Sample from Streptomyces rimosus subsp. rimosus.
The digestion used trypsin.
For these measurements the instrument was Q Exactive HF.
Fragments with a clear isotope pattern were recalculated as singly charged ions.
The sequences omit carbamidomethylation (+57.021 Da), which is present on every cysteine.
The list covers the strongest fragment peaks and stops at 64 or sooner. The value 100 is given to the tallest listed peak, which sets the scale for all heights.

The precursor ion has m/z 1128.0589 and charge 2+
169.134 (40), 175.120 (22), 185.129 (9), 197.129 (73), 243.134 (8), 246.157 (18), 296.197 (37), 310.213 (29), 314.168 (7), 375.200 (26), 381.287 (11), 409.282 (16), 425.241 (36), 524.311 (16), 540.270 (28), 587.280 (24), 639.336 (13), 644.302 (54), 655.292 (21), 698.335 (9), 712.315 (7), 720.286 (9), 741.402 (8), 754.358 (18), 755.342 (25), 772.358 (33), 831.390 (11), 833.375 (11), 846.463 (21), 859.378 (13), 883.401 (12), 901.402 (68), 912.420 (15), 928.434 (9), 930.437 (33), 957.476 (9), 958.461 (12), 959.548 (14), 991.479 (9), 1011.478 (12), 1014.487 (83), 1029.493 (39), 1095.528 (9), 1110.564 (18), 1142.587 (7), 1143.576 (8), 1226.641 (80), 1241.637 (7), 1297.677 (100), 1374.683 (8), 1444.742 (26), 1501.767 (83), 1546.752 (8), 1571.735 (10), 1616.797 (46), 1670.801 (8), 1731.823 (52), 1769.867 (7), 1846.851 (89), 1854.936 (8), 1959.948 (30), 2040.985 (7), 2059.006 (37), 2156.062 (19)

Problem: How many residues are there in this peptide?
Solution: 21 residues in total.

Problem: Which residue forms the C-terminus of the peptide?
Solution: Arginine, symbol R.

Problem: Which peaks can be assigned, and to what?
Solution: 175.12 y1, 246.16 y2, 375.20 y3, 587.28 y5, 644.30 y6, 772.36 y7, 901.40 y8, 1014.49 y9, 1226.64 y11, 1297.68 y12, 1444.74 y13, 1501.77 y14, 1616.80 y15, 1731.82 y16, 1846.85 y17, 1959.95 y18, 2059.01 y19, 2156.06 y20, 197.13 b2, 296.20 b3, 409.28 b4, 524.31 b5, 639.34 b6, 754.36 b7, 958.46 b9, 1029.49 b10, 1241.64 b12, 2040.99 y19-18, 1011.48 b10-18, 169.13 a2, 381.29 a4, 243.13 internal LE, 310.21 internal PVL, 425.24 internal PVLD, 540.27 internal PVLDD, 655.29 internal PVLDDD

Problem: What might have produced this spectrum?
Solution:
- VPVLDDDGFAVLLEQGPDEAR (99%)

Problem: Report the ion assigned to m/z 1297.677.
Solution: m/z 1297.677 is assigned as y12, that is, the last 12 residues (AVLLEQGPDEAR), charge 1+.

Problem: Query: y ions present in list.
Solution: y1, y2, y3, y5, y6, y7, y8, y9, y11, y12, y13, y14, y15, y16, y17, y18, y19 and y20.